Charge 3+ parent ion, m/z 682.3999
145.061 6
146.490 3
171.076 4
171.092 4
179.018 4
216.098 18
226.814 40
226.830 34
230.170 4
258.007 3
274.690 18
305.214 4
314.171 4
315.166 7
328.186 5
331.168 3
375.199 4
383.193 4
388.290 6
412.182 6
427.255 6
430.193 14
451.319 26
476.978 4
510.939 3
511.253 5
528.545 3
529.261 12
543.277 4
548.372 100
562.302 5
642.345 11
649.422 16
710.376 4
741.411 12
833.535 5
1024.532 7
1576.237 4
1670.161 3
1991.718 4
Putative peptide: SGAVDVIVVDSVAALTPK[TMTpro] - confident
Monoisotopic mass: 2044.1741 Da | Precursor neutral mass: 2044.178 Da | Order not shown by the fragments: S1-G2, V9-A13, A14-L15
Peak assignments:
145.061 6 b2
146.490 3 ?
171.076 4 ?
171.092 4 ?
179.018 4 ?
216.098 18 b3
226.814 40 ?
226.830 34 ?
230.170 4 ?
258.007 3 ?
274.690 18 y2^2
305.214 4 whole tag
314.171 4 VDV internal
315.166 7 b4
328.186 5 DVI internal
331.168 3 ?
375.199 4 ?
383.193 4 ?
388.290 6 ?
412.182 6 b5-H2O
427.255 6 VDVI internal
430.193 14 b5
451.319 26 y1
476.978 4 ?
510.939 3 ?
511.253 5 b6-H2O
528.545 3 ?
529.261 12 b6
543.277 4 ?
548.372 100 y2
562.302 5 ?
642.345 11 b7
649.422 16 y3
710.376 4 ?
741.411 12 b8
833.535 5 y5
1024.532 7 b11-H2O
1576.237 4 ?
1670.161 3 ?
1991.718 4 ?

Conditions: Protease: trypsin. For these measurements the instrument was Orbitrap Fusion Lumos.